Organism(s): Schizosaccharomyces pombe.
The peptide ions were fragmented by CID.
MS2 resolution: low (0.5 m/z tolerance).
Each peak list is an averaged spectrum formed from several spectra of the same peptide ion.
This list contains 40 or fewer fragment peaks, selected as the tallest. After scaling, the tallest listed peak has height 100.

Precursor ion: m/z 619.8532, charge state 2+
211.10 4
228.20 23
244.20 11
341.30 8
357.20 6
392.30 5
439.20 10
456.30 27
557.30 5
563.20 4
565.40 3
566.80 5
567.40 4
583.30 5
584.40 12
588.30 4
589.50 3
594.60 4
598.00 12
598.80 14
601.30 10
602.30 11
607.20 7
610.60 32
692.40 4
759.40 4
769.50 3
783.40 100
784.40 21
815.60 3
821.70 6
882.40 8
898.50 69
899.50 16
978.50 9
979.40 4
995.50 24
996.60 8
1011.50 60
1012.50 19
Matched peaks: 244.20 -> y2 +PK, 357.20 -> y3 +L, 557.30 -> y5 +SL, 783.40 -> y7 +PE, 392.30 -> y7++, 898.50 -> y8 +D, 1011.50 -> y9 +I, 563.20 -> y10++ +N, 228.20 -> b2 +LN, 341.30 -> b3 +I, 456.30 -> b4 +D, 769.50 -> b7 +PES, 882.40 -> b8 +L, 995.50 -> b9 +L, 211.10 -> b2-NH3, 439.20 -> b4-NH3, 978.50 -> b9-NH3, 610.60 -> precursor-H2O++, 784.40 -> y7 isotope, 899.50 -> y8 isotope, 979.40 -> b9-NH3 isotope, 996.60 -> b9 isotope, 1012.50 -> y9 isotope
Leading candidate: LNIDPESLLPK - very high
Modifications: none | Calculated mass: 1237.6918 Da | Cleavages seen: 8 of 10 | Protein: Ribosome biogenesis protein erb1 (erb1, O74399) | Organism: Schizosaccharomyces pombe